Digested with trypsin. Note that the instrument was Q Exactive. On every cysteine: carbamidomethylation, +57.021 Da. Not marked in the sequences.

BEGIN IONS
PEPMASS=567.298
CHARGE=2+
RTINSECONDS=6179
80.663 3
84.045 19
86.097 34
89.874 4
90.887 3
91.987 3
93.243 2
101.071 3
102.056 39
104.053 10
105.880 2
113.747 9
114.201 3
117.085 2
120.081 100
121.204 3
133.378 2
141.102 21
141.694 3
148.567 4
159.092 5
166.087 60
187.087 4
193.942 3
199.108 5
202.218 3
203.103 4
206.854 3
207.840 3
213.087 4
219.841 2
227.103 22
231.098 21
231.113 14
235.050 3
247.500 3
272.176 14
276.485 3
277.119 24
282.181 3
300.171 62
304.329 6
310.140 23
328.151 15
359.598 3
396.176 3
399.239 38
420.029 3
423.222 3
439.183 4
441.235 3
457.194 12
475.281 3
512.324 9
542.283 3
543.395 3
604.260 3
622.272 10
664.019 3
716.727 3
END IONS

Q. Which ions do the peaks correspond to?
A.
imm(E-H2O)	84.045
imm(L/I)	86.097
imm(E)	102.056
imm(F)	120.081
imm(W)	159.092
y1	166.087
internal-PE-CO	199.108
internal-ET-CO	203.103
internal-ET-H2O	213.087
internal-PE	227.103
internal-ET	231.098
a2	272.176
y2-H2O	277.119
b2	300.171
internal-PET-H2O	310.140
internal-PET	328.151
y3	396.176
b3	399.239
internal-LPET	441.235
internal-PETE	457.194
b4	512.324
y5-H2O	604.260
y5	622.272

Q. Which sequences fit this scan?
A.
1. LWVLPETEF | strong

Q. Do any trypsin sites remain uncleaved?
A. No missed sites.

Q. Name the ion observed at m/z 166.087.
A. It is y1 at m/z 166.087: the last residue (F), charge 1+.

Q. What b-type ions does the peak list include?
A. b2, b3 and b4.